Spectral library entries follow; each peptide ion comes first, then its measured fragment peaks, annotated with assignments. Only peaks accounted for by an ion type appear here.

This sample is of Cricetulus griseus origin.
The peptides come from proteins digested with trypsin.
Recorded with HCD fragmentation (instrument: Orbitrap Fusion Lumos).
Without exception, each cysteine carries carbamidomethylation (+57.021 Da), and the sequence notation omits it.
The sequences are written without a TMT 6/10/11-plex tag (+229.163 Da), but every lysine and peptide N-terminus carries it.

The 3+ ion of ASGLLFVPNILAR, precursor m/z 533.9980
[120.0808,56%] <immonium F>
[175.1188,12%] <y1>
[184.1078,3%] <internal-PN-CO>
[200.1395,3%] <internal-NI-CO>
[212.1029,31%] <internal-PN>
[228.1343,3%] <internal-NI>
[229.1294,3%] <y2-NH3>
[230.1701,7%] <intact tag>
[246.1560,9%] <y2>
[301.2074,4%] <b1>
[325.1873,17%] <internal-PNI>
[342.2141,11%] <y6++>
[359.2404,8%] <y3>
[388.2393,4%] <b2>
[438.2709,4%] <internal-PNIL>
[445.2603,28%] <b3>
[472.3238,10%] <y4>
[530.3499,20%] <a4>
[558.3453,93%] <b4>
[569.3383,4%] <y5-NH3>
[586.3671,19%] <y5>
[643.4341,12%] <a5>
[666.3936,10%] <y6-NH3>
[671.4291,98%] <b5>
[683.4201,100%] <y6>
[782.4887,10%] <y7>
[790.5029,12%] <a6>
[818.4977,43%] <b6>
[929.5576,10%] <y8>
How sure: 0.99

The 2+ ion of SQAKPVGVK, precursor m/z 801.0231
[230.1703,100%] <intact tag>
[317.2024,11%] <b1>
[376.2766,38%] <y1>
[417.2671,4%] <a2>
[429.3029,4%] <internal-AK>
[437.2816,6%] <b4++>
[445.2608,19%] <b2>
[475.3449,7%] <y2>
[488.3037,8%] <a3>
[516.2986,17%] <b3>
[532.3661,25%] <y3>
[543.3761,5%] <y6++>
[557.3624,4%] <internal-QAK>
[563.8533,6%] <b7++>
[578.8947,5%] <y7++>
[631.4356,6%] <y4>
[642.9247,6%] <y8++>
[728.4872,96%] <y5>
[792.0165,8%] <parent-H2O++>
[792.5079,4%] <parent-NH3++>
[845.5616,38%] <a4>
[873.5564,74%] <b4>
[970.6144,3%] <b5>
[1041.6820,10%] <a6>
[1069.6750,15%] <b6>
[1085.7463,10%] <y6>
[1126.6998,14%] <b7>
[1156.7823,6%] <y7>
[1197.7722,7%] <a8>
[1225.7678,13%] <b8>
How sure: 0.99

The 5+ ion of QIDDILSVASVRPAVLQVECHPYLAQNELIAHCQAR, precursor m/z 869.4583
[175.1190,10%] <y1>
[209.1033,6%] <internal-AH>
[230.1703,17%] <intact tag>
[233.1285,17%] <internal-PY-CO>
[261.1235,21%] <internal-PY>
[298.0971,9%] <internal-CH>
[336.1562,19%] <y5++>
[358.2294,14%] <b1>
[371.6754,8%] <y6++>
[374.2096,12%] <internal-PYL>
[428.2159,6%] <y7++>
[445.2443,7%] <internal-PYLA>
[471.3130,8%] <b2>
[517.2195,6%] <y4-NH3>
[534.2460,39%] <y4>
[586.3403,16%] <b3>
[671.3046,55%] <y5>
[701.3671,55%] <b4>
[725.3152,6%] <y6-NH3>
[742.3414,100%] <y6>
[763.9410,12%] <b12++>
[814.4512,37%] <b5>
[847.9862,8%] <b14++>
[854.1306,12%] <b21+++>
[855.4259,64%] <y7>
[892.4494,13%] <y15++>
[897.5203,25%] <b15++>
[927.5352,14%] <b6>
[940.8362,21%] <b23+++>
[954.0622,26%] <b16++>
[968.5096,28%] <y8>
[978.5302,21%] <b24+++>
[996.5554,14%] <b7-H2O>
[1002.2095,22%] <b25+++>
[1014.5665,10%] <b7>
[1018.0918,44%] <b17++>
[1044.8960,18%] <b26+++>
[1067.6268,15%] <b18++>
[1082.9108,12%] <b27+++>
[1097.5514,10%] <y9>
[1125.9252,16%] <b28+++>
[1132.1477,37%] <b19++>
[1166.6580,13%] <b9-H2O>
[1211.5947,18%] <y10>
[1212.1627,33%] <b20++>
[1280.6926,24%] <b21++>
[1339.6530,10%] <y11>
[1410.6931,16%] <y12>
[1523.7737,6%] <y13>
[1783.8918,8%] <y15>
How sure: 0.99

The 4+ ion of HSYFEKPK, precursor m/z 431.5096
[120.0810,28%] <immonium F>
[136.0759,47%] <immonium Y>
[184.1184,10%] <b1++>
[218.6292,4%] <b2-H2O++>
[227.6345,7%] <b2++>
[230.1705,100%] <intact tag>
[237.1682,6%] <y2++>
[300.1609,2%] <b3-H2O++>
[309.1664,2%] <b3++>
[339.2350,11%] <a1>
[367.2299,38%] <b1>
[376.2766,33%] <y1>
[415.7970,15%] <y3++>
[426.2663,8%] <a2>
[436.2508,15%] <b2-H2O>
[454.2612,41%] <b2>
[455.3180,7%] <y2-H2O>
[471.3131,6%] <y4-H2O++>
[473.3286,53%] <y2>
[480.3186,16%] <y4++>
[487.3087,10%] <internal-EK>
[553.8530,19%] <y5++>
[589.3300,7%] <a3>
[599.3141,7%] <b3-H2O>
[617.3248,14%] <b3>
[634.3765,7%] <internal-FEK>
[764.3923,3%] <b4>
How sure: 0.99

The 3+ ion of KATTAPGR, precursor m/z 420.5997
[158.0924,18%] <y1-NH3>
[175.1190,56%] <y1>
[215.1139,12%] <y2-NH3>
[230.1703,100%] <intact tag>
[294.2181,15%] <b1++>
[312.1669,57%] <y3-NH3>
[329.1938,28%] <y3>
[329.7369,11%] <b2++>
[371.2563,6%] <b3-H2O++>
[380.2610,30%] <b3++>
[383.2049,5%] <y4-NH3>
[400.2307,16%] <y4>
[430.7840,54%] <b4++>
[466.3028,30%] <b5++>
[501.2791,10%] <y5>
[602.3263,17%] <y6>
[673.3635,26%] <y7>
How sure: 0.99

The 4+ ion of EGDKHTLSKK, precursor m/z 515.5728
[230.1703,100%] <intact tag>
[331.2184,7%] <a1>
[359.2133,11%] <b1>
[376.2764,19%] <y1>
[444.7629,10%] <b4++>
[467.3288,14%] <y4++>
[510.3435,47%] <y7+++>
[511.0704,17%] <parent-H2O++++>
[511.3207,10%] <parent-NH3++++>
[513.2937,13%] <b5++>
[517.8531,21%] <y5++>
[531.2620,60%] <b3>
[563.8166,7%] <b6++>
[567.6927,12%] <y9+++>
[586.3821,14%] <y6++>
[820.5660,14%] <y3>
[933.6511,6%] <y4>
[1034.6987,9%] <y5>
How sure: 0.99